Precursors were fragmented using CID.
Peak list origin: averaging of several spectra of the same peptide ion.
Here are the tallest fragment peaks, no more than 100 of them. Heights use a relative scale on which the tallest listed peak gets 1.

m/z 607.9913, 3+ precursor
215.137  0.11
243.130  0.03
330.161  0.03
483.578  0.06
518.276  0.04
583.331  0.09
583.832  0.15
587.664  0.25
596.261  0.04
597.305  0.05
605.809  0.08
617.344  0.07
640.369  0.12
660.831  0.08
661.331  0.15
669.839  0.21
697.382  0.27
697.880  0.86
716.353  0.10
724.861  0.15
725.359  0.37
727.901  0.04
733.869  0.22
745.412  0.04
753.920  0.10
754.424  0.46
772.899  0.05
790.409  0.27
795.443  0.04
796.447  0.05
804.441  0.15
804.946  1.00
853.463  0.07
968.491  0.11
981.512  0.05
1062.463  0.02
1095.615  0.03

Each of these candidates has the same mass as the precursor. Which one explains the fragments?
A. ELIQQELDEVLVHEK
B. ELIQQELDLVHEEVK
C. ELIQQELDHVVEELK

C = ELIQQELDHVVEELK. Count the b and y ions that match: 7 for A, 7 for B and 9 for C.

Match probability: 0.99
Assigned peaks: 518.276 (y4); 617.344 (y5); 853.463 (y7); 968.491 (y8); 605.809 (y10++); 669.839 (y11++); 733.869 (y12++); 790.409 (y13++); 243.130 (b2); 660.831 (y11-H2O++); 661.331 (y11-NH3++); 724.861 (y12-H2O++); 725.359 (y12-NH3++); 215.137 (a2)